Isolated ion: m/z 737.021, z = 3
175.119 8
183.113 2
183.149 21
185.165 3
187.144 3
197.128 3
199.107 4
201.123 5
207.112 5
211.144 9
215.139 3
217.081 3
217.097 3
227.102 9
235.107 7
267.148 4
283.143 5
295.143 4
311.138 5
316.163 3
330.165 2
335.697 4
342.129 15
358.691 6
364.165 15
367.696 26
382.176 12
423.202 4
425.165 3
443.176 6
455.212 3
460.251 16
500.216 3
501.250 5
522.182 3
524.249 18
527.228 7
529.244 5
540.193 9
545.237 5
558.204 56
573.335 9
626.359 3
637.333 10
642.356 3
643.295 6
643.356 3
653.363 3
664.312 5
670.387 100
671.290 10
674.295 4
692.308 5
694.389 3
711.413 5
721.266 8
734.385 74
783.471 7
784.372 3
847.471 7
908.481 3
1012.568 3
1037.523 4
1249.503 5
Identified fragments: 175.119 y1 +R; 423.202 y3 +TM[Oxidation]; 524.249 y4 +T; 637.333 y5 +L; 734.385 y6 +P; 367.696 y6++; 847.471 y7 +I; 235.107 b2 +FS; 382.176 b3 +F; 529.244 b4 +F; 692.308 b5 +Y; 1249.503 b10; 460.251 y4-CH4SO; 573.335 y5-CH4SO; 670.387 y6-CH4SO; 335.697 y6-CH4SO++; 358.691 y6-H2O++; 783.471 y7-CH4SO; 217.097 b2-H2O; 364.165 b3-H2O; 674.295 b5-H2O; 207.112 a2; 501.250 a4; 664.312 a5; 330.165 int TDI; 342.129 int PED; 443.176 int PEDT; 545.237 int SFFY; 558.204 int PEDTD; 671.290 int PEDTDI
Call: FSFFYPEDTDIIPLTTM[Oxidation]R, very strong
Cleavages seen: 11 of 17
Protein's organism: Acetivibrio thermocellus
Neutral mass: 2208.041 Da
Residues the ladder does not order: F1-S2, P6-D10, T16-M17

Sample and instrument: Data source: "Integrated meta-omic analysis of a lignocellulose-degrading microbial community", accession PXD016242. The sample: organism: SEM1b microbial consortium (Ruminiclostridium thermocellum, Coprothermobacter proteolyticus, Methanothermobacter thermautotrophicus and others); material: cells from culture; medium: spruce cellulose medium; time: 18 h. The proteins were cleaved with trypsin. For these measurements the instrument was Q Exactive and fragmentation was done by HCD.